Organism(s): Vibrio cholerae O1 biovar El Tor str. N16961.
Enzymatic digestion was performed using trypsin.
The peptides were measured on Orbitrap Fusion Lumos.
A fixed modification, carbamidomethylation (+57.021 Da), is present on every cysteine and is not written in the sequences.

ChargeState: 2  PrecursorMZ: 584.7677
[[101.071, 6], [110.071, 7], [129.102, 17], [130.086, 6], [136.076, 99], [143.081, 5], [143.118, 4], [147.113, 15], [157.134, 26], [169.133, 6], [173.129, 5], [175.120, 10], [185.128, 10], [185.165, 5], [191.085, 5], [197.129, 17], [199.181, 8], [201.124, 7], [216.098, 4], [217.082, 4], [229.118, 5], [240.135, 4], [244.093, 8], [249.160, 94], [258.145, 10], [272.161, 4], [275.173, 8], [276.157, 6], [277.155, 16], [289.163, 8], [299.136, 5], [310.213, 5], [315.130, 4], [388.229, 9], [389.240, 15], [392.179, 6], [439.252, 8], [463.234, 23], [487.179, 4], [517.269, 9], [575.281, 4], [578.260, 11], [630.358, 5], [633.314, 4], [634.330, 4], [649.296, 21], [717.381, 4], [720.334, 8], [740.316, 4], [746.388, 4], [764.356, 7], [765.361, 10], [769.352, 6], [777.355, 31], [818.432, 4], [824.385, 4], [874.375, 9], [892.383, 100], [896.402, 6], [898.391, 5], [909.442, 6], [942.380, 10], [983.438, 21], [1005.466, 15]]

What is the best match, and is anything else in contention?
YLN[+0.9840]GAADGMQK
Match confidence: 99%
Not ruled out: none close

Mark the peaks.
{"imm(Q)": 101.071, "y1-H2O": 129.102, "y1-NH3": 130.086, "imm(Y)": 136.076, "int AA": 143.081, "y1": 147.113, "int LN[+0.9840]-CO": 201.124, "int LN[+0.9840]": 229.118, "int N[+0.9840]GA": 244.093, "a2": 249.160, "y2-NH3": 258.145, "y2": 275.173, "b2": 277.155, "int N[+0.9840]GAA": 315.130, "b3": 392.179, "y4": 463.234, "y5": 578.260, "y6": 649.296, "y7": 720.334, "y8": 777.355, "y9-H2O": 874.375, "y9": 892.383, "y10": 1005.466}

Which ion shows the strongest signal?
The ion observed at m/z 892.383 is y9. It represents the last 9 residues (NGAADGMQK), charge 1+.

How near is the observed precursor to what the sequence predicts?
That is an error of -1.9 ppm, since the calculated m/z is 584.7688.

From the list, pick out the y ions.
y1, y2, y4, y5, y6, y7, y8, y9 and y10.